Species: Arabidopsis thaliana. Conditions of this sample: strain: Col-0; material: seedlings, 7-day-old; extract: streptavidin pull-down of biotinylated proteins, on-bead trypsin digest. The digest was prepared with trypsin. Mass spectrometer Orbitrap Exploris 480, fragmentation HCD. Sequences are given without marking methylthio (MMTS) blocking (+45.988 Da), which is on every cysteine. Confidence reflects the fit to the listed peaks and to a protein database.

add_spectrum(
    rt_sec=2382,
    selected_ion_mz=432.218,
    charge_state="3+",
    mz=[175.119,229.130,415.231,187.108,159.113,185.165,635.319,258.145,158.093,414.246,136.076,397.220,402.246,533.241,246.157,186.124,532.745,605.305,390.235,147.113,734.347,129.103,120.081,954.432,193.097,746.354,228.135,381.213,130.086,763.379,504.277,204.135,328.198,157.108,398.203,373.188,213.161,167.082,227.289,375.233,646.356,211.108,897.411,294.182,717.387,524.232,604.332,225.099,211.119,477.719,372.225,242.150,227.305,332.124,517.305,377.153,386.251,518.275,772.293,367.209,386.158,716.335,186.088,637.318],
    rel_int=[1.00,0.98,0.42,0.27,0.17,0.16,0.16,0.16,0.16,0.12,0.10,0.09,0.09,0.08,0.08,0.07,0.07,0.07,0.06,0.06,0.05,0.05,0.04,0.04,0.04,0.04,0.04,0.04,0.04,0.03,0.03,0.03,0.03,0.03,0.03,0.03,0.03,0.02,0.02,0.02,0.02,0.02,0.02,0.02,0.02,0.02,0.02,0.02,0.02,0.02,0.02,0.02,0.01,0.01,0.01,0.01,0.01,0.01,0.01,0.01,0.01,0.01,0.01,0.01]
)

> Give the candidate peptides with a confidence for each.
VIQGYESHSFK (0.99)

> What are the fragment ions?
120.081  imm. F
129.103  y(1)-H2O
130.086  y(1)-NH3
136.076  imm. Y
147.113  y(1)
185.165  a(2)
213.161  b(2)
294.182  y(2)
381.213  y(3)
477.719  y(8)++
518.275  y(4)
532.745  y(9)-H2O++
533.241  y(9)-NH3++
605.305  y(5)
716.335  y(6)-H2O
734.347  y(6)
897.411  y(7)
954.432  y(8)

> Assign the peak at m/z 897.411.
The signal at m/z 897.411 is annotated y(7): the last 7 residues (YESHSFK), charge 1+.

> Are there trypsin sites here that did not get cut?
No missed cleavages.

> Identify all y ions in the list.
y1, y2, y3, y4, y5, y6, y7 and y8.

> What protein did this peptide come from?
Villin-2 (VLN2, O81644), residues 326 to 336; number of other genes with the same peptide: 3.